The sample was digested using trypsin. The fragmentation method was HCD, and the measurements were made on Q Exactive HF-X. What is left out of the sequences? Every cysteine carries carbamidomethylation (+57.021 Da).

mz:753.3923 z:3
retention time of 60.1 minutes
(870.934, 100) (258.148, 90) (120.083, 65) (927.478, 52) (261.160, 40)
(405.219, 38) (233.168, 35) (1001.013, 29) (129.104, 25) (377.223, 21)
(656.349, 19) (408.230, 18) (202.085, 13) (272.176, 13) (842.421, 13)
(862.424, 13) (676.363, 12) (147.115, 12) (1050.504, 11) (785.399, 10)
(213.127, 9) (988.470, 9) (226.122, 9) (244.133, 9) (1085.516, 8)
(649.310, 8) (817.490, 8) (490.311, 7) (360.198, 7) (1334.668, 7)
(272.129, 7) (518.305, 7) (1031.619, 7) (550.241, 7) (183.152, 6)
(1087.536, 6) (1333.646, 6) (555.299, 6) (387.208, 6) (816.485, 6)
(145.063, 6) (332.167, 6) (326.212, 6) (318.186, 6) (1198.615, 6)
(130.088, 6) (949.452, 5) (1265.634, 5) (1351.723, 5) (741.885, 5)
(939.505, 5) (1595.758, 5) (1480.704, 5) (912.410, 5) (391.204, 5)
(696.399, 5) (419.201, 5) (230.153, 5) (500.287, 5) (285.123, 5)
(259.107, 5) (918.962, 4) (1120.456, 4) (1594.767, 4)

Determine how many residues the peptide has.
A total of 20 residues.

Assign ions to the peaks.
{"y(1) +K": 147.12, "y(2) +N": 261.16, "y(3) +F": 408.23, "y(4) +F": 555.30, "y(5) +T": 656.35, "y(11)": 1351.72, "y(11)++": 676.36, "y(12)++ +M": 741.89, "y(13)++ +S": 785.40, "y(14)++ +N": 842.42, "y(15)++ +G": 870.93, "y(16)++ +I": 927.48, "y(17)++ +F": 1001.01, "b(2) +SG": 145.06, "b(3) +L": 258.15, "b(4) +F": 405.22, "b(5) +I": 518.31, "y(1)-H2O": 129.10, "y(1)-NH3": 130.09, "y(2)-NH3": 244.13, "y(3)-NH3": 391.20, "y(15)-NH3++": 862.42, "y(16)-NH3++": 918.96, "b(4)-H2O": 387.21, "a(3)": 230.15, "a(4)": 377.22, "a(5)": 490.31, "int NS": 202.09, "int GNS": 259.11, "int GLF": 318.19, "immonium F": 120.08}

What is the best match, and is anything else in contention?
SGLFIGNSMPIRDVDTFFNK (prob. 0.99)

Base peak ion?
The peak at m/z 870.934 comes from y(15)++, that is, the last 15 residues (GNSMPIRDVDTFFNK), charge 2+.

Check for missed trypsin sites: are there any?
It contains 1, located after R12.